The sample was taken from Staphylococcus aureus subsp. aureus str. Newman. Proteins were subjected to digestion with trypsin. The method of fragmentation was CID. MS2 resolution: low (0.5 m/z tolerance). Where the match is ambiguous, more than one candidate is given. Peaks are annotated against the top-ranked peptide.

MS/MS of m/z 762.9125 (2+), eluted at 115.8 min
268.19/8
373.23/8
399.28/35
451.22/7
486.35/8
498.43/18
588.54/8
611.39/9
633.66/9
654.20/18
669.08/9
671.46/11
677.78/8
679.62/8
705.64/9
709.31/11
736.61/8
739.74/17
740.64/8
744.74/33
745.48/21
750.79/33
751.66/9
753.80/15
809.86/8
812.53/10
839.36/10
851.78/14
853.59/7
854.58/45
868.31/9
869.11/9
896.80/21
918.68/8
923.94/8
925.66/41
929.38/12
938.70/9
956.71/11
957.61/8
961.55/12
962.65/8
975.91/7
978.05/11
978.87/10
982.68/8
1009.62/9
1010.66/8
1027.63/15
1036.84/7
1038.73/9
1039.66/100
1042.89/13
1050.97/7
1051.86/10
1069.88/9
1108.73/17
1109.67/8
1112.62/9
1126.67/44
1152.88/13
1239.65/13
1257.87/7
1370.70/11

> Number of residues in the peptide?
A total of 14 residues.

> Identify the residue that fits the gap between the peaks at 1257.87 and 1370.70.
Difference 112.83, in line with leucine or isoleucine (L/I) (residue mass 113.08).

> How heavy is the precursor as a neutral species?
By the relation M = (m/z − 1.00728) × 2, M is 1523.810 Da.

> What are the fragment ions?
- y(3), 399.28
- y(4), 498.43
- y(7), 854.58
- y(8), 925.66
- y(9), 1039.66
- y(10), 1152.88
- b(4), 373.23
- b(5), 486.35
- b(7), 671.46
- b(10), 1027.63
- b(11), 1126.67
- b(12), 1257.87
- b(13), 1370.70
- b(3)-18, 268.19
- b(10)-18, 1009.62
- b(11)-18, 1108.73
- y(5) or y(11)-18^2, 611.39
- y(11) or b(12)-18, 1239.65

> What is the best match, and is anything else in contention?
GLDSLNADQLVMLK[+8.0142]
Chance of being right: 0.99